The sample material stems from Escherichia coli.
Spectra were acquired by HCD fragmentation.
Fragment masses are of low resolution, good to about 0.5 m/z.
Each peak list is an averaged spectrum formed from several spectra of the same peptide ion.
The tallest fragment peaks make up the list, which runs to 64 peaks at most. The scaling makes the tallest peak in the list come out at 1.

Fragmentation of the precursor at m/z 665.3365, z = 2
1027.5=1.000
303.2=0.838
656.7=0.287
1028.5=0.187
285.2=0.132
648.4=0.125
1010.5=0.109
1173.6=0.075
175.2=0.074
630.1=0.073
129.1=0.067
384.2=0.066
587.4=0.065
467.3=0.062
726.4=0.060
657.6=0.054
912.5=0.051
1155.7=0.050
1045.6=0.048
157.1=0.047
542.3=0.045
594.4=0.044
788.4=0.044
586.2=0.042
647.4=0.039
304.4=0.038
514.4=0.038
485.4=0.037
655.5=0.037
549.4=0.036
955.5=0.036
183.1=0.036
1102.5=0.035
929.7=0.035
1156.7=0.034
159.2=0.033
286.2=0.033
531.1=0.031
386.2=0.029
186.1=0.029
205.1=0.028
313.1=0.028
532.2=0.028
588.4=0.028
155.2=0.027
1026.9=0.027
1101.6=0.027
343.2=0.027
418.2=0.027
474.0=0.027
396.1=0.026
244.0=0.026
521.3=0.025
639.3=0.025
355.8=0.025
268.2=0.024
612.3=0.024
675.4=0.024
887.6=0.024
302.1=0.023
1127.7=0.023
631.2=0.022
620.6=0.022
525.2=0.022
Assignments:
175.2	y1
303.2	y2
418.2	y3
675.4	y5
788.4	y6
1045.6	y9
1173.6	y10
285.2	b2
542.3	b5
655.5	b6
726.4	b7
912.5	b8
1027.5	b9
157.1	y1-H2O
586.2	y4-H2O
268.2	b2-NH3
525.2	b5-NH3
1010.5	b9-NH3
129.1	a1
159.2	imm(W)
Likeliest peptide: RQGAELAWDQR (very high, 99%)
Formula: C56H88N20O18
Bonds covered: 8 of 10
Protein's organism: Escherichia coli
Residues the ladder does not order: G3-E5